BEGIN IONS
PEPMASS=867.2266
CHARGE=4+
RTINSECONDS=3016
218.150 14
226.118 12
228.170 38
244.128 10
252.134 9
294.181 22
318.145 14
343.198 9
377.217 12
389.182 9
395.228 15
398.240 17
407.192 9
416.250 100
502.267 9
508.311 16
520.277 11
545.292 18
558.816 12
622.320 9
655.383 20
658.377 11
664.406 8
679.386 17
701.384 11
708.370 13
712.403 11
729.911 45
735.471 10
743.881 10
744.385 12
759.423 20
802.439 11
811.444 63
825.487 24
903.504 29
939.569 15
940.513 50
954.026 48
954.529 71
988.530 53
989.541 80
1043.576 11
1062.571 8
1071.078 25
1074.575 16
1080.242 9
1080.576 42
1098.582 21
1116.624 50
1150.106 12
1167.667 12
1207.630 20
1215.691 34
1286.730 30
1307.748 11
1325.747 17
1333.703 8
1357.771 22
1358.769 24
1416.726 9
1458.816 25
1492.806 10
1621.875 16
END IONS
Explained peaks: 218.150 y2 +AK | 416.250 y4 +PT | 545.292 y5 +E | 658.377 y6 +L | 759.423 y7 +T | 988.530 y9 +TQ | 1116.624 y10 +K | 558.816 y10 2+ | 1215.691 y11 +V | 1286.730 y12 +A | 1357.771 y13 +A | 679.386 y13 2+ | 1458.816 y14 +T | 729.911 y14 2+ | 1621.875 y15 +Y | 811.444 y15 2+ | 903.504 y17 2+ +AL | 954.026 y18 2+ +T | 989.541 y19 2+ +A | 1071.078 y20 2+ +Y | 1150.106 y22 2+ +GT | 1207.630 y23 2+ +D | 1080.242 y31 3+ | 228.170 b2 +VK | 735.471 b7 | 939.569 b9 +FG | 1167.667 b11 +LD | 1325.747 b13 +GT | 398.240 y4-H2O | 802.439 y15-H2O 2+ | 1062.571 y20-NH3 2+ | 226.118 ATA-H2O internal | 244.128 ATA internal | 294.181 PPV internal | 343.198 QTL internal | 395.228 PPVT internal | 407.192 YATA internal | 508.311 PPVTL internal | 655.383 PPVTLF internal | 954.529 y18 2+ iso1 | 1358.769 y13 iso1
Putative IDs:
- VKPPVTLFGLDGTYATALYTAAVKTQTLEPTAK | high, 99%
PTMs: none
Elemental formula: C160H257N37O48
Calculated mass: 3464.8807 Da
Mass error: -1.0 ppm
Intensity explained: 76%
Source protein: ATP synthase subunit 5, mitochondrial (CTHT_0005850, G0RY90)
Species: Chaetomium thermophilum
Neutral mass: 3464.877 Da
Residues the ladder does not order: V1-K2, P3-L7, F8-G9, G12-T13, A17-L18, T25-Q26, P30-T31, A32-K33

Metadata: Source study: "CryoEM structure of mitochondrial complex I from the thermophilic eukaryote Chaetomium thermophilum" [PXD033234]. The origin of the sample is Thermochaetoides thermophila. Purified complex I reduced with TCEP, alkylated with IAA, digested on S-Trap, C18 desalted; nanoLC on 50 cm C18 column, 45 min gradient, Orbitrap Fusion Lumos data-dependent HCD. Sample conditions: material: purified mitochondrial complex I. The protease used was trypsin. Instrument: Orbitrap Fusion Lumos (fragmentation by HCD).